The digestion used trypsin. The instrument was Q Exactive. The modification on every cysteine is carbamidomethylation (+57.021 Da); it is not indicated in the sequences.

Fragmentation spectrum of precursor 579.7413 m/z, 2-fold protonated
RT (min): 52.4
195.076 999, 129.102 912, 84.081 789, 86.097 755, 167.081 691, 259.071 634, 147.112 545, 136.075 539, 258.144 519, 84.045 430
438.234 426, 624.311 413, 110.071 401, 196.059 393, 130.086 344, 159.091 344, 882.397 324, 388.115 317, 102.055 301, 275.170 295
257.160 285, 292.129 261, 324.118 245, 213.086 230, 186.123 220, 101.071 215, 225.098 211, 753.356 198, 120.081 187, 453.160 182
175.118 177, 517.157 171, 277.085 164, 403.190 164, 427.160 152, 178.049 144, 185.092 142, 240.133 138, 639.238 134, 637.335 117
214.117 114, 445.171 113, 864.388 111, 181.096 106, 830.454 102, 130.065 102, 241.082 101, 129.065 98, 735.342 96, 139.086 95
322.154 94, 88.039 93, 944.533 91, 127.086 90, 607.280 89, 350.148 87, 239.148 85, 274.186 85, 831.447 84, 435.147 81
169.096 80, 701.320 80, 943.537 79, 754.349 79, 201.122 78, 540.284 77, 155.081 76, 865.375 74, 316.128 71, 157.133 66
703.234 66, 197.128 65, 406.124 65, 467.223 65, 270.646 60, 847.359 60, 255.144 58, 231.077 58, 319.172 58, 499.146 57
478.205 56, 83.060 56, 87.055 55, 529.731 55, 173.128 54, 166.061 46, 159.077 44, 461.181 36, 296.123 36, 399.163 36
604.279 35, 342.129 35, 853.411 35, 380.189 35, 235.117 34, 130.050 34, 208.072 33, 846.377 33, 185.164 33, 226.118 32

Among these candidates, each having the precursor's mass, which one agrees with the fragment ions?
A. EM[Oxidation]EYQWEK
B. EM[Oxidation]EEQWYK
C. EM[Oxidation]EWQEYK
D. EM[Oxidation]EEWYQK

Best fit: D

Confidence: 0.99
Peaks accounted for: 129.102 y(1)-18 | 84.081 immonium K-17 | 259.071 b(2)-18 | 147.112 y(1) | 136.075 immonium Y | 258.144 y(2)-17 | 84.045 immonium E-18 | 438.234 y(3) | 624.311 y(4) | 130.086 y(1)-17 | 159.091 immonium W | 882.397 y(6) | 388.115 b(3)-18 | 102.055 a(1) | 275.170 y(2) | 257.160 y(2)-18 | 213.086 b(2)-64 | 101.071 immonium Q | 753.356 y(5) | 517.157 b(4)-18 | 277.085 b(2) | 427.160 int. EEW-18 | 445.171 int. EEW | 864.388 y(6)-18 | 735.342 y(5)-18 | 607.280 y(4)-17 | 865.375 y(6)-17 | 703.234 b(5)-18 | 406.124 b(3) | 478.205 int. WYQ | 342.129 b(3)-64